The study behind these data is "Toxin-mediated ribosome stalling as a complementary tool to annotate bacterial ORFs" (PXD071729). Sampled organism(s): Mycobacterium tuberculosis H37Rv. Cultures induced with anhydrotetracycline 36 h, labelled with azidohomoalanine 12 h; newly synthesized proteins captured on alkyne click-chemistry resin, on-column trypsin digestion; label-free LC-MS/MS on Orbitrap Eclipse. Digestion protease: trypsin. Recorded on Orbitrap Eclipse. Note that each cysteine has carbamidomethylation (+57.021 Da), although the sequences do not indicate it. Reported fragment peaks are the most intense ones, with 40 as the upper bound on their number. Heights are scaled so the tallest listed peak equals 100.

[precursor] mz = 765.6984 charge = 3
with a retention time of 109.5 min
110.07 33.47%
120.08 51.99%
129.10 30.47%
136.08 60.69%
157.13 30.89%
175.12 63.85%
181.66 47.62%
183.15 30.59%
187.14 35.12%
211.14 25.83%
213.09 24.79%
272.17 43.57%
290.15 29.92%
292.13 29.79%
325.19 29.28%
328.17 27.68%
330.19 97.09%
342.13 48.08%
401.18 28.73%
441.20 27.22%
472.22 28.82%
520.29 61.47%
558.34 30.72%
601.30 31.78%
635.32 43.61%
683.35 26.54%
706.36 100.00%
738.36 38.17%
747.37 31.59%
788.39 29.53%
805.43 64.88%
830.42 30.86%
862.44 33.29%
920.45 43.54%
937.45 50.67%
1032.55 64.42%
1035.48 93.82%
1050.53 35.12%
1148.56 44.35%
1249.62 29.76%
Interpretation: IAEDASQSPFTIDDVADTLMR
Reliability: 99%
Next best: -
Modified residues: none
Calculated monoisotopic mass: 2294.0736 Da
Share of listed intensity explained: 43%
Protein match: Nucleoside triphosphate pyrophosphohydrolase (mazG, P96379)
Residues: 152-172
Organism: Mycobacterium tuberculosis
Neutral mass: 2294.073 Da
Identified fragments: {"y1 +R": 175.12, "y4 +TLM": 520.29, "y5 +D": 635.32, "y6 +A": 706.36, "y7 +V": 805.43, "y8 +D": 920.45, "y9 +D": 1035.48, "y10 +I": 1148.56, "y11 +T": 1249.62, "y13²⁺ +PF": 747.37, "y7-NH3": 788.39, "y13-H2O²⁺": 738.36, "a2": 157.13, "immonium F": 120.08}